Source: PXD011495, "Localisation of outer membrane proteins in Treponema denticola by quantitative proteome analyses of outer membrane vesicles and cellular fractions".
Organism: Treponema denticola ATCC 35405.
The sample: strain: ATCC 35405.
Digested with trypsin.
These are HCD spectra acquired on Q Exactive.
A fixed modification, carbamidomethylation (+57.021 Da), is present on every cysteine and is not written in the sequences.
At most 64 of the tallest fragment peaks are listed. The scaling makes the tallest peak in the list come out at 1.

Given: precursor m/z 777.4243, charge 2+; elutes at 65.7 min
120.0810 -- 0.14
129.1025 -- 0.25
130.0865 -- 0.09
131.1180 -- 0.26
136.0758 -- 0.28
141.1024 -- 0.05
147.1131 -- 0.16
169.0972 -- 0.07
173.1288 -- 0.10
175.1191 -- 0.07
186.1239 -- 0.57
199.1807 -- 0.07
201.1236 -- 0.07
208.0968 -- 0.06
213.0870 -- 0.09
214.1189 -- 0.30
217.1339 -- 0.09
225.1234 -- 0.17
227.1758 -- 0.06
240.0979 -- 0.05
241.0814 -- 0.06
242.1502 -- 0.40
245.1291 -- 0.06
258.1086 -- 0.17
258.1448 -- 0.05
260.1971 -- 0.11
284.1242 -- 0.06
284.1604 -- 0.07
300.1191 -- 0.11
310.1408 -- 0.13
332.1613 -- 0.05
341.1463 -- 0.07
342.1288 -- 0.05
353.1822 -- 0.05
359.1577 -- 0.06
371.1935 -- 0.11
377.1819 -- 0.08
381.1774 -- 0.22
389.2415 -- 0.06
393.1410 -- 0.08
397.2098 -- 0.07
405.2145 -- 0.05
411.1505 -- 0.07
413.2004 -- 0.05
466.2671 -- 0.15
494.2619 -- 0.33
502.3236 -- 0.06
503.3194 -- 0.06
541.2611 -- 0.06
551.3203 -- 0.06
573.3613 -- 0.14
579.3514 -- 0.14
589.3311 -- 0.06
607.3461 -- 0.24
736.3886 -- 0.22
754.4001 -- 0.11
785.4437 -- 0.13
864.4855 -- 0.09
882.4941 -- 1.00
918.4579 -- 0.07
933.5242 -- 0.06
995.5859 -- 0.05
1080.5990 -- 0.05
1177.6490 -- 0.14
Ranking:
1. IQETSLPPDALLEK, probability 99%
Molecular formula: C69H116N16O24 | Monoisotopic mass: 1552.8348 Da | Explained intensity: 48% | Backbone bonds with an ion: 9 of 13 | Protein: HTH cro/C1-type domain-containing protein (TDE_2608, Q73JG7) | Precursor neutral mass: 1552.834 Da
Peak labels: 147.1131 is y1 | 389.2415 is y3 | 502.3236 is y4 | 573.3613 is y5 | 785.4437 is y7 | 882.4941 is y8 | 995.5859 is y9 | 242.1502 is b2 | 371.1935 is b3 | 129.1025 is y1-H2O | 130.0865 is y1-NH3 | 258.1448 is y2-H2O | 864.4855 is y8-H2O | 225.1234 is b2-NH3 | 353.1822 is b3-H2O | 541.2611 is b5-H2O | 284.1242 is internal PDA | 310.1408 is internal PPD | 341.1463 is internal QET-H2O | 359.1577 is internal QET | 381.1774 is internal PPDA | 397.2098 is internal PDAL | 494.2619 is internal PPDAL | 607.3461 is internal PPDALL